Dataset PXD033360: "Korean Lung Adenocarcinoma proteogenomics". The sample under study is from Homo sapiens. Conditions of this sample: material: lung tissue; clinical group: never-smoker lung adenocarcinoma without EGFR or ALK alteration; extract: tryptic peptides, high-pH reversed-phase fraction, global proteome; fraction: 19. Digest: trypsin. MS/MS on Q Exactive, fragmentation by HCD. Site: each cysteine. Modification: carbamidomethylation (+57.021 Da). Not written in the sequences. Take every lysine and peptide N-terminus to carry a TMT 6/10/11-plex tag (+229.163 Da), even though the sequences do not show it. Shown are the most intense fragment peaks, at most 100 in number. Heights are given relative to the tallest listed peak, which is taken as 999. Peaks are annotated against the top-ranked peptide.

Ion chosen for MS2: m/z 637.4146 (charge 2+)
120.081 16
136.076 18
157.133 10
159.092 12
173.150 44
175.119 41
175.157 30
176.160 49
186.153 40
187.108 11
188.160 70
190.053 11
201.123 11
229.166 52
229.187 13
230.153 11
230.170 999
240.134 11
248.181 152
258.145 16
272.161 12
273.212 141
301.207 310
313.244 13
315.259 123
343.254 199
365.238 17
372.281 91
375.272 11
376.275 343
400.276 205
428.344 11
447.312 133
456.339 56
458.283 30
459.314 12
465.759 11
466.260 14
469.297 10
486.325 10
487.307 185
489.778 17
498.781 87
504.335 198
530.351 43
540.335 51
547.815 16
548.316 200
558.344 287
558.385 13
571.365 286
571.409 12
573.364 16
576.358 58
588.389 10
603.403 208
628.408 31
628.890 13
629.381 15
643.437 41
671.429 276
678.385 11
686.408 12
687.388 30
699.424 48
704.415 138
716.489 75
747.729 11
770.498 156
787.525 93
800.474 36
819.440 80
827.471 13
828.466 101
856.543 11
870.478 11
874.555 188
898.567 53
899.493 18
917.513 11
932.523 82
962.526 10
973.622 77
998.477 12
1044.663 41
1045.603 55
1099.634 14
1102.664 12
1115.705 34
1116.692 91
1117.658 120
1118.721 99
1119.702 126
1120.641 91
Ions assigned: y1 (376.275); y2 (504.335); y3 (603.403); y4 (716.489); y5 (787.525); y6 (874.555); y7 (973.622); b1 (301.207); b2 (400.276); b3 (487.307); b4 (558.344); b5 (671.429); b6 (770.498); y2-18 (486.325); y6-18 (856.543); b3-18 (469.297); b4-18 (540.335); a1 (273.212); a2 (372.281); a3 (459.314); a4 (530.351); a5 (643.437); p-18(2+) (628.408); int. VS (187.108); int. VSA-18 (240.134); int. VSA (258.145); int. SAI (272.161); tag ion (230.170)
Best candidate: AVSAIVQK (99%)
Elemental formula: C52[13C]8H106N12[15N]2O15
Monoisotopic mass: 1272.8171 Da
Intensity explained: 55%
Bonds covered: 7 of 7
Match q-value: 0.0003
Protein's organism: Homo sapiens
Order not fixed by the main ion series: none